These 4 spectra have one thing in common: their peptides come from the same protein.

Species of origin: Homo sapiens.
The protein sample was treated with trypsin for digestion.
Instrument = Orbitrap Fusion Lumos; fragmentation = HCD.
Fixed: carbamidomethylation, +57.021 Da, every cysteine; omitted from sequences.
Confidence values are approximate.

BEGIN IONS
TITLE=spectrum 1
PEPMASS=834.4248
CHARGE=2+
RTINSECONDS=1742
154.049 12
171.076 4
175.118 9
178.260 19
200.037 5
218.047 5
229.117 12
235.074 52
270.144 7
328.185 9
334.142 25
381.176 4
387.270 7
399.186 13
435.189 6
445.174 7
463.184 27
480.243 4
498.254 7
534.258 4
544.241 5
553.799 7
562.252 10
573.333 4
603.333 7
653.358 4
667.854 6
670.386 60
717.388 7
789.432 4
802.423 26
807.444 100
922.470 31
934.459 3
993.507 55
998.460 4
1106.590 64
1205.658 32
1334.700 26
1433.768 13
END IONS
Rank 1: SM[Oxidation]VEVLADHPGELVR - 99%
Ions assigned:
- b2-CH4SO+, 171.076
- y1+, 175.118
- internal VE, 229.117
- b2+, 235.074
- b3-CH4SO+, 270.144
- internal VEV, 328.185
- b3+, 334.142
- y3+, 387.270
- b4-CH4SO+, 399.186
- a4+, 435.189
- b4-H2O+, 445.174
- b4+, 463.184
- b5-CH4SO+, 498.254
- a5+, 534.258
- b5-H2O+, 544.241
- y10++, 553.799
- b5+, 562.252
- y5+, 573.333
- y11++, 603.333
- y6-NH3+, 653.358
- y12++, 667.854
- y6+, 670.386
- y13++, 717.388
- y7-H2O+, 789.432
- parent-CH4SO++, 802.423
- y7+, 807.444
- y8+, 922.470
- b9-CH4SO+, 934.459
- y9+, 993.507
- b9+, 998.460
- y10+, 1106.590
- y11+, 1205.658
- y12+, 1334.700
- y13+, 1433.768

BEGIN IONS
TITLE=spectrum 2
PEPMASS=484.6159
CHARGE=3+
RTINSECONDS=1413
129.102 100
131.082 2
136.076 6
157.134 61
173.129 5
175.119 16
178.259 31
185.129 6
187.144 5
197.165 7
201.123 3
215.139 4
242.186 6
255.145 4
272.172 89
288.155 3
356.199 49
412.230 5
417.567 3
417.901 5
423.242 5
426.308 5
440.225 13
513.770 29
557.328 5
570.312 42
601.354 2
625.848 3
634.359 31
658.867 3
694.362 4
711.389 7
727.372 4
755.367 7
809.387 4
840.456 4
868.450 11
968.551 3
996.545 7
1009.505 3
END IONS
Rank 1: AIKITVDGPREPR - 99%
Ions assigned:
- a2+, 157.134
- internal TV-CO, 173.129
- y1+, 175.119
- b2+, 185.129
- internal IT-CO, 187.144
- internal TV, 201.123
- internal IT, 215.139
- internal IK, 242.186
- y2-NH3+, 255.145
- y2+, 272.172
- y6++, 356.199
- y11+++, 423.242
- b4+, 426.308
- internal GPRE, 440.225
- y9++, 513.770
- y10++, 570.312
- y11-NH3++, 625.848
- y11++, 634.359
- y6-NH3+, 694.362
- y6+, 711.389
- y7-NH3+, 809.387
- y9-NH3+, 1009.505

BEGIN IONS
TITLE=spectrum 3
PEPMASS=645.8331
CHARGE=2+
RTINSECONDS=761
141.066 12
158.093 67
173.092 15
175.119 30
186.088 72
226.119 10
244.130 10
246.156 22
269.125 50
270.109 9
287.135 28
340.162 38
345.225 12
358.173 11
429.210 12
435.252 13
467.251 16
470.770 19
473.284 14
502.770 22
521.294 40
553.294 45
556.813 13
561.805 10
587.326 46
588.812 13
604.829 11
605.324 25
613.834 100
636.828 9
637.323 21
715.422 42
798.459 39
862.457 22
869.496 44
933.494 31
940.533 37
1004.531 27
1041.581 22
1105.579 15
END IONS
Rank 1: NATAAM[Oxidation]KNQVAR - 99%
Ions assigned:
- a2+, 158.093
- internal AT, 173.092
- y1+, 175.119
- b2+, 186.088
- internal ATA-H2O, 226.119
- internal ATA, 244.130
- y2+, 246.156
- b3-H2O+, 269.125
- b3-NH3+, 270.109
- b3+, 287.135
- b4-H2O+, 340.162
- y3+, 345.225
- b4+, 358.173
- b5+, 429.210
- y8-CH4SO++, 435.252
- y8++, 467.251
- y9-CH4SO++, 470.770
- y4+, 473.284
- y9++, 502.770
- y10-CH4SO++, 521.294
- y10++, 553.294
- y11-CH4SO++, 556.813
- y5+, 587.326
- y11++, 588.812
- parent-CH4SO++, 613.834
- parent-H2O++, 636.828
- parent-NH3++, 637.323
- y6+, 715.422
- y7-CH4SO+, 798.459
- y7+, 862.457
- y8-CH4SO+, 869.496
- y8+, 933.494
- y9-CH4SO+, 940.533
- y9+, 1004.531
- y10-CH4SO+, 1041.581
- y10+, 1105.579

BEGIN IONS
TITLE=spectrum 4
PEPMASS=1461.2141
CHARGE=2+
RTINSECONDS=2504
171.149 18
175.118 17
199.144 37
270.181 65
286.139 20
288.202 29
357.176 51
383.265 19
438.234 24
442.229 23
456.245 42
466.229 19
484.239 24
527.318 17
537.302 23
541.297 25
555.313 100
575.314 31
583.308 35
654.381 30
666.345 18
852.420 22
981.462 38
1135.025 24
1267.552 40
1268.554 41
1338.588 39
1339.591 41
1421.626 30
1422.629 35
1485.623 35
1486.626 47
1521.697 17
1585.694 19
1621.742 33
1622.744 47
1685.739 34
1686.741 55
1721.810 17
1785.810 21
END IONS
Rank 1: VVALGDVPDGTLVTVM[Oxidation]AGNDENYSAELR - 99%
Ions assigned:
- a2+, 171.149
- y1+, 175.118
- b2+, 199.144
- b3+, 270.181
- internal LGD, 286.139
- y2+, 288.202
- internal ALGD, 357.176
- b4+, 383.265
- internal PDGTL, 484.239
- a6+, 527.318
- b6-H2O+, 537.302
- b6+, 555.313
- y5+, 575.314
- internal PDGTLV, 583.308
- b7+, 654.381
- y7+, 852.420
- y8+, 981.462
- y11+, 1267.552
- y11+ isotope, 1268.554
- y12+, 1338.588
- y12+ isotope, 1339.591
- y13-CH4SO+, 1421.626
- y13-CH4SO+ isotope, 1422.629
- y13+, 1485.623
- y13+ isotope, 1486.626
- y15-CH4SO+, 1621.742
- y15-CH4SO+ isotope, 1622.744
- y15+, 1685.739
- y15+ isotope, 1686.741

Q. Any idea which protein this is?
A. Runt-related transcription factor 1 (RUNX1, Q01196).

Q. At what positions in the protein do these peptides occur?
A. SMVEVLADHPGELVR (50-64), VVALGDVPDGTLVTVMAGNDENYSAELR (91-118), NATAAMKNQVAR (119-130), AIKITVDGPREPR (165-177).

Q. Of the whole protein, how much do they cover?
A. The peptides cover 68 of the 453 residues, i.e. 15%.